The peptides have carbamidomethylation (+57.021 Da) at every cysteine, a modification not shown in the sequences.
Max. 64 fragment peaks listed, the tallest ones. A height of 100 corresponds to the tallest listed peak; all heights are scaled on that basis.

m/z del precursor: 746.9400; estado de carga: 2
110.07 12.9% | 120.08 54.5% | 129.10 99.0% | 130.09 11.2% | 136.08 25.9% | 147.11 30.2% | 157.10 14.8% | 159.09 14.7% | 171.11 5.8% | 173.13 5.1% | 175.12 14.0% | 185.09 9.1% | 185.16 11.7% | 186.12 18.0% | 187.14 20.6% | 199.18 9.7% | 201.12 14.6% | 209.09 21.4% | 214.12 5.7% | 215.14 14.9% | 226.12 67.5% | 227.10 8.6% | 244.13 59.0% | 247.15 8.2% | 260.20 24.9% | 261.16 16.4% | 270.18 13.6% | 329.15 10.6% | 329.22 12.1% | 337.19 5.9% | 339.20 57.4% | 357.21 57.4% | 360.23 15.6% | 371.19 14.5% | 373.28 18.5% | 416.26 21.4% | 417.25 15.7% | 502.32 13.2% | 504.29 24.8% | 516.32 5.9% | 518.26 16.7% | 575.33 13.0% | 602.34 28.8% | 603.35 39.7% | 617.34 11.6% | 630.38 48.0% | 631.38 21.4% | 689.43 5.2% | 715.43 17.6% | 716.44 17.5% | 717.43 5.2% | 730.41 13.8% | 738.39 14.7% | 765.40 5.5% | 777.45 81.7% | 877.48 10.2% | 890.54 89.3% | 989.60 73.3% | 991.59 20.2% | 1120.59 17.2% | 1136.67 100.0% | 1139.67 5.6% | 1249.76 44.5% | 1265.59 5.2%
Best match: DKLFVLFGAEILK
Probability: 0.99
Other contenders: none found
Molecular formula: C73H117N15O18 | Mass error: -3.1 ppm | Cleavages seen: 11 of 12 | From protein: Transaldolase (TALDO1, P37837) | Residues: 85-97 | Taxon: Homo sapiens | Stretches of unproven order: G8-A9
Interpreted peaks: y1 at 147.11, y2 at 260.20, y3 at 373.28, y4 at 502.32, y6 at 630.38, y7 at 777.45, y8 at 890.54, y9 at 989.60, y10 at 1136.67, y11 at 1249.76, y12++ at 689.43, b2 at 244.13, b3 at 357.21, b4 at 504.29, b5 at 603.35, b10 at 1120.59, y1-H2O at 129.10, y1-NH3 at 130.09, b2-H2O at 226.12, b2-NH3 at 227.10, b3-H2O at 339.20, a3 at 329.22, internal-FV at 247.15, internal-LF at 261.16, internal-LFV at 360.23, internal-GAEI at 371.19, internal-VLFG at 417.25, F immonium at 120.08

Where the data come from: organism=Homo sapiens. Fragmented using HCD.